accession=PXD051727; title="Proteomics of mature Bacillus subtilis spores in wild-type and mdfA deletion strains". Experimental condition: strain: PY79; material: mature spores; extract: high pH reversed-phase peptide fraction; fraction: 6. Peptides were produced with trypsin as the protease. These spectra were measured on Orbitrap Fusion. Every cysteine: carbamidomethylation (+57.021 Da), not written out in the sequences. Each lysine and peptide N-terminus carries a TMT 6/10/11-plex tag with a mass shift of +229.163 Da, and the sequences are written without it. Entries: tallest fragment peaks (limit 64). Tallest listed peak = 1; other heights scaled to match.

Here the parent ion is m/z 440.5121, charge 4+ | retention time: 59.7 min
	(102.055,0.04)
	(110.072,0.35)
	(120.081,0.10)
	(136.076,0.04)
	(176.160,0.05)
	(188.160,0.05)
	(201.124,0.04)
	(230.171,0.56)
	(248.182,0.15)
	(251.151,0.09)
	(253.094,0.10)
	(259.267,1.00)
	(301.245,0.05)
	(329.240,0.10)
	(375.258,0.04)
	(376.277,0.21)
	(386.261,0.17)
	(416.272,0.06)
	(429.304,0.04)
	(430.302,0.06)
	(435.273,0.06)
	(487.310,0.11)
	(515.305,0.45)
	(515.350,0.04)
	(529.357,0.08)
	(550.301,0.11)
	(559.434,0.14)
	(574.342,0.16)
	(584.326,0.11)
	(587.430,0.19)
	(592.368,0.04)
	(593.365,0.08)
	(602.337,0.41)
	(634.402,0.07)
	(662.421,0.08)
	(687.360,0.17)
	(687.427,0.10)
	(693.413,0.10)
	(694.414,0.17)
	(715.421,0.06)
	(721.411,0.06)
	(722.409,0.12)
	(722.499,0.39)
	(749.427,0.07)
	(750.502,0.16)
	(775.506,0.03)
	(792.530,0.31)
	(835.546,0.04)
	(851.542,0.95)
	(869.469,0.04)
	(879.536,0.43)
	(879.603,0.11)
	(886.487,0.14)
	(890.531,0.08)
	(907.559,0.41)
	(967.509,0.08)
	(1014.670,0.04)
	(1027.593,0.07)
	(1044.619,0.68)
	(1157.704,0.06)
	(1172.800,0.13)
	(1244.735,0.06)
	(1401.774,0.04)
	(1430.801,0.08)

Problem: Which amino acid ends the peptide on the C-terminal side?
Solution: It is lysine (K).

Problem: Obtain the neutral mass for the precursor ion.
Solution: The expression (m/z − 1.00728) × 4 evaluates to 1758.019 Da.

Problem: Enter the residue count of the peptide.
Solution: 11 amino acid residues.

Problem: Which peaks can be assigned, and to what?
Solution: 376.28 [y1] | 792.53 [y4] | 907.56 [y5] | 1044.62 [y6] | 1157.70 [y7] | 1244.74 [y8] | 1430.80 [y10] | 329.24 [b1] | 386.26 [b2] | 515.31 [b3] | 602.34 [b4] | 715.42 [b5] | 967.51 [b7] | 515.35 [y2-NH3] | 662.42 [y3-NH3] | 775.51 [y4-NH3] | 890.53 [y5-NH3] | 1027.59 [y6-NH3] | 584.33 [b4-H2O] | 301.25 [a1] | 487.31 [a3] | 574.34 [a4] | 687.43 [a5] | 102.06 [immonium E] | 110.07 [immonium H] | 120.08 [immonium F] | 230.17 [tag ion]

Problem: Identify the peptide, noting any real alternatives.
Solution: VGESIHDIFRK, confident, 99%

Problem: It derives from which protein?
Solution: Ribonuclease J1 (rnjA, Q45493), residues 211 to 221.